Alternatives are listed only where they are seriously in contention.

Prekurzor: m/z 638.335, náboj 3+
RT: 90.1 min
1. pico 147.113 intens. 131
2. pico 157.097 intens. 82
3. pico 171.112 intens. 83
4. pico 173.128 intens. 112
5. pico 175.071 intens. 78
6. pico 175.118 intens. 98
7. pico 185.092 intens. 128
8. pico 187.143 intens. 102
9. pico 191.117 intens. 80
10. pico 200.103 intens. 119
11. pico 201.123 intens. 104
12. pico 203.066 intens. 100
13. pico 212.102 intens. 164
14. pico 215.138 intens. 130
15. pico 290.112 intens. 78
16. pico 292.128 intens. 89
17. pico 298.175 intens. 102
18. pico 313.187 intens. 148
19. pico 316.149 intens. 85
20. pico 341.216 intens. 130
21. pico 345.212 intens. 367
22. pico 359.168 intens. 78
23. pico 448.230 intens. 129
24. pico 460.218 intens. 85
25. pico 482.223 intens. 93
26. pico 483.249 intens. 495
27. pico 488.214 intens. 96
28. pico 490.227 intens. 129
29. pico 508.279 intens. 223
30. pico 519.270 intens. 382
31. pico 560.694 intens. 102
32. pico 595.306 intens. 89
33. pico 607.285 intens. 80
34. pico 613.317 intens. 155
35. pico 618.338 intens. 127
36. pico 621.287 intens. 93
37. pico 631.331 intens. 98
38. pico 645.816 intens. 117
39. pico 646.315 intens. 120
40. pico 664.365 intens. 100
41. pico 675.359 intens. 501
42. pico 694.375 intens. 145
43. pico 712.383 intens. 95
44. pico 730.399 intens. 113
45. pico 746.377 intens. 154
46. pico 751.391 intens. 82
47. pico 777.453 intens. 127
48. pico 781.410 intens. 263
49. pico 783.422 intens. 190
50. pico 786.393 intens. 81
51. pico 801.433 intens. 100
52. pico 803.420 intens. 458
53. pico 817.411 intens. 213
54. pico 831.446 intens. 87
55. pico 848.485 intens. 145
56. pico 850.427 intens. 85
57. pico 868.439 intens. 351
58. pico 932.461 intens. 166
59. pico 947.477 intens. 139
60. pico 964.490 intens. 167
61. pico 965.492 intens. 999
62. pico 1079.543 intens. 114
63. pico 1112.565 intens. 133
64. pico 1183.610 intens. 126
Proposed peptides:
#1 SDLTTLVAFPSSSVYPTK, 0.99
Modifications: none | Chemical formula: C87H137N19O29 | Calculated mass: 1911.9830 Da | From protein: DNA replication licensing factor MCM3 (MCM3, P25205) | Location: 160-177 | Species: Homo sapiens | Observed mass: 1911.983 Da | Residues whose order the peaks leave open: S1-D2, T4-L6, S13-V14, P16-T17
Ion assignments: y1 (147.113), y3 (345.212), y4 (508.279), y6 (694.375), y7 (781.410), y8 (868.439), y9 (965.492), y9++ (483.249), y10 (1112.565), y11 (1183.610), b2 (203.066), b3 (316.149), b6 (631.331), b7 (730.399), b8 (801.433), y8-H2O (850.427), y9-H2O (947.477), b6-H2O (613.317), b7-H2O (712.383), b8-H2O (783.422), a2 (175.071), PS-CO internal (157.097), VA internal (171.112), PS internal (185.092), LT-CO internal (187.143), LT internal (215.138), PSSSVY internal (621.287)

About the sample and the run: The sample was sourced from Homo sapiens. Sample conditions: strain: NB4; material: cells; medium: RPMI-1640; method: label-free nanoLC-MS/MS, Q Exactive, Top10 HCD. The experiment used HCD for fragmentation.